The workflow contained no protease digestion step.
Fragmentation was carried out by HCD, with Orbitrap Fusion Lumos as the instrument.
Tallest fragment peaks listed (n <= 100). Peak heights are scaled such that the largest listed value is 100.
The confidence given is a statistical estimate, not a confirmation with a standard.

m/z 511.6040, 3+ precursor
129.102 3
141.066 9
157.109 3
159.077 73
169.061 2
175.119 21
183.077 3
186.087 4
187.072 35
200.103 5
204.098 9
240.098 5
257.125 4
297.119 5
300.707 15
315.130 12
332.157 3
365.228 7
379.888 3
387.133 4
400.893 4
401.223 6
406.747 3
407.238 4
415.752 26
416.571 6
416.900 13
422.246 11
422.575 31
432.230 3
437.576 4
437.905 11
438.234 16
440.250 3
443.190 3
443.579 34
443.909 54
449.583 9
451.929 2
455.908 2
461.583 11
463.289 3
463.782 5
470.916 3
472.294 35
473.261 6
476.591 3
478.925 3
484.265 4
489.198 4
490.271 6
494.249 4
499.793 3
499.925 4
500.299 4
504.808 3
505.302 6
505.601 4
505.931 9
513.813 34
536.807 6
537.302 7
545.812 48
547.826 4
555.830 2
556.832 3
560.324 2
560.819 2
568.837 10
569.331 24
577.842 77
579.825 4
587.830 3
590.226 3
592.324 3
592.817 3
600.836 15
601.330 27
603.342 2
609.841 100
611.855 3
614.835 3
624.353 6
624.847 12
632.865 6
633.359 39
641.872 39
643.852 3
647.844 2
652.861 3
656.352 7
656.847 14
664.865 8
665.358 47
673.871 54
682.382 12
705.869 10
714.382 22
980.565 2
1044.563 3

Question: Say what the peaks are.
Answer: 175.119 y1; 300.707 y4++; 365.228 y5++; 415.752 y6++; 472.294 y7++; 545.812 y8++; 609.841 y9++; 673.871 y10++; 449.583 y10+++; 473.261 y11+++; 187.072 b2; 315.130 b3; 443.190 b4; 590.226 b5; 157.109 y1-H2O; 406.747 y6-H2O++; 407.238 y6-NH3++; 463.289 y7-H2O++; 463.782 y7-NH3++; 513.813 y8-CH4SO++; 536.807 y8-H2O++; 537.302 y8-NH3++; 577.842 y9-CH4SO++; 600.836 y9-H2O++; 601.330 y9-NH3++; 641.872 y10-CH4SO++; 664.865 y10-H2O++; 665.358 y10-NH3++; 169.061 b2-H2O; 297.119 b3-H2O; 159.077 a2; 490.271 p-CH4SO+++; 505.601 p-H2O+++; 505.931 p-NH3+++; 200.103 int. AQ; 257.125 int. QQ

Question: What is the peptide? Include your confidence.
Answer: DAQQM[+15.9949]ITEIRRR (firm, 99%)